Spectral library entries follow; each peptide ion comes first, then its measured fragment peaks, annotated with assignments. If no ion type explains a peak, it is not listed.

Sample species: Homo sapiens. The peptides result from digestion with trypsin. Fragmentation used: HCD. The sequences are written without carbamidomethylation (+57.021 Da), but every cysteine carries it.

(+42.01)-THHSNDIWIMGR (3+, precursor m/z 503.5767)
• 110.072 | 10 = imm H
• 158.093 | 6 = y1-NH3
• 159.093 | 58 = imm W
• 175.120 | 18 = y1
• 215.115 | 7 = y2-NH3
• 232.142 | 13 = y2
• 263.115 | 6 = b2-H2O
• 272.178 | 15 = internal-IW-CO
• 300.173 | 5 = internal-IW
• 301.130 | 5 = b5-H2O 2+
• 323.165 | 12 = y5-NH3 2+
• 346.157 | 9 = y3-NH3
• 358.644 | 58 = b6-H2O 2+
• 363.183 | 60 = y3
• 400.175 | 11 = b3-H2O
• 454.171 | 17 = internal-HSND
• 476.269 | 81 = y4
• 487.210 | 7 = b4-H2O
• 601.250 | 5 = b5-H2O
• 662.349 | 100 = y5
• 716.280 | 65 = b6-H2O
• 734.286 | 8 = b6
• 829.365 | 23 = b7-H2O
• 847.375 | 8 = b7
• 1015.443 | 4 = b8-H2O
Chance of being right: 99%

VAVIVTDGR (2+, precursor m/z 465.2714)
• 143.117 | 28 = a2
• 158.091 | 1 = y1-NH3
• 171.112 | 64 = b2
• 175.118 | 7 = y1
• 185.164 | 26 = internal-VI-CO
• 201.123 | 2 = internal-VT
• 213.159 | 18 = internal-VI
• 215.114 | 1 = y2-NH3
• 232.140 | 46 = y2
• 270.180 | 34 = b3
• 284.196 | 5 = internal-AVI
• 312.227 | 4 = internal-VIV
• 330.139 | 1 = y3-NH3
• 330.686 | 3 = y6 2+
• 347.167 | 5 = y3
• 355.268 | 6 = a4
• 383.264 | 9 = b4
• 431.189 | 3 = y4-NH3
• 448.213 | 33 = y4
• 529.271 | 1 = y5-H2O
• 547.282 | 100 = y5
• 660.365 | 90 = y6
• 759.433 | 46 = y7
• 830.470 | 22 = y8
Chance of being right: 99%